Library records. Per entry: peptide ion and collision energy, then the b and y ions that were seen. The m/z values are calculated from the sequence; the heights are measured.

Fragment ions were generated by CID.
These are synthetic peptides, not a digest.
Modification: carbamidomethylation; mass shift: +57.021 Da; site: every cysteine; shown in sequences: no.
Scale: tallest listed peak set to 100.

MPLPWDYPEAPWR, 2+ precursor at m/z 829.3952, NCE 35
342.185 ... 45 [b3]
439.237 ... 4 [b4]
458.251 ... 16 [y3]
459.727 ... 6 [y7++]
517.241 ... 2 [y8++]
529.288 ... 27 [y4]
610.280 ... 9 [y9++]
625.317 ... 8 [b5]
658.807 ... 96 [y10++]
715.349 ... 62 [y11++]
740.344 ... 41 [b6]
755.383 ... 71 [y6]
763.875 ... 10 [y12++]
903.407 ... 12 [b7]
918.447 ... 63 [y7]
1000.460 ... 2 [b8]
1033.474 ... 28 [y8]
1129.502 ... 16 [b9]
1200.539 ... 9 [b10]
1219.553 ... 18 [y9]
1316.606 ... 100 [y10]
1429.690 ... 11 [y11]
1483.672 ... 3 [b12]

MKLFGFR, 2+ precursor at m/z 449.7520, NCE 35
175.119 ... 2 [y1]
260.143 ... 22 [b2]
322.187 ... 1 [y2]
373.227 ... 16 [b3]
379.209 ... 11 [y3]
384.232 ... 13 [y6++]
520.295 ... 5 [b4]
526.277 ... 38 [y4]
639.361 ... 100 [y5]
724.385 ... 2 [b6]
767.456 ... 7 [y6]

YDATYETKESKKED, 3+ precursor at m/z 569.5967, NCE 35
279.098 ... 10 [b2]
303.658 ... 2 [y5++]
350.135 ... 2 [b3]
482.751 ... 5 [y8++]
547.272 ... 3 [y9++]
551.240 ... 1 [b9++]
628.804 ... 13 [y10++]
679.328 ... 18 [y11++]
714.846 ... 100 [y12++]
735.352 ... 1 [y6]
772.360 ... 34 [y13++]
787.373 ... 1 [b13++]

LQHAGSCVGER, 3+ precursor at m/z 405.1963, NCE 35
175.119 ... 3 [y1]
230.629 ... 5 [y4++]
242.150 ... 3 [b2]
254.137 ... 1 [b5++]
297.653 ... 3 [b6++]
304.162 ... 5 [y2]
310.645 ... 10 [y5++]
354.161 ... 7 [y6++]
361.183 ... 100 [y3]
377.669 ... 18 [b7++]
379.209 ... 3 [b3]
382.671 ... 3 [y7++]
418.190 ... 13 [y8++]
427.203 ... 15 [b8++]
450.246 ... 1 [b4]
455.714 ... 1 [b9++]
460.251 ... 39 [y4]
486.719 ... 14 [y9++]
507.267 ... 3 [b5]
550.749 ... 10 [y10++]
594.299 ... 5 [b6]
620.282 ... 6 [y5]
754.330 ... 12 [b7]